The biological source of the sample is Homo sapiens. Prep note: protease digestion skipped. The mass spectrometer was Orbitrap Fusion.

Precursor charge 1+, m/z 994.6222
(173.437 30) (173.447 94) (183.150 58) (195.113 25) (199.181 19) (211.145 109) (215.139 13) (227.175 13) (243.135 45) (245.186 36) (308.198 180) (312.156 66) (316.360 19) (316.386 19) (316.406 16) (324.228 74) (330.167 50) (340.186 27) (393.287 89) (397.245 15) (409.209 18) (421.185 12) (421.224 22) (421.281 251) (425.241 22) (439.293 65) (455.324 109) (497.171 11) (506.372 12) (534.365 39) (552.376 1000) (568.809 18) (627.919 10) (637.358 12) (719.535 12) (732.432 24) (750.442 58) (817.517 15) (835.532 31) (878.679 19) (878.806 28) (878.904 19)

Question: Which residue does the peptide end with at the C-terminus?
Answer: L/I, leucine or isoleucine.

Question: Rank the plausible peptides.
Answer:
1. IESLPPLLI (99%)

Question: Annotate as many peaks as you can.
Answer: 183.150: int(LP-CO); 195.113: int(PP); 211.145: int(LP); 215.139: a2; 227.175: y2-H2O; 243.135: b2; 245.186: y2; 308.198: int(LPP); 324.228: int(PLL); 330.167: b3; 421.281: int(LPPL); 425.241: b4-H2O; 455.324: y4; 552.376: y5; 637.358: b6; 732.432: b7-H2O; 750.442: b7

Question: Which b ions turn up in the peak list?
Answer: b2, b3, b6 and b7.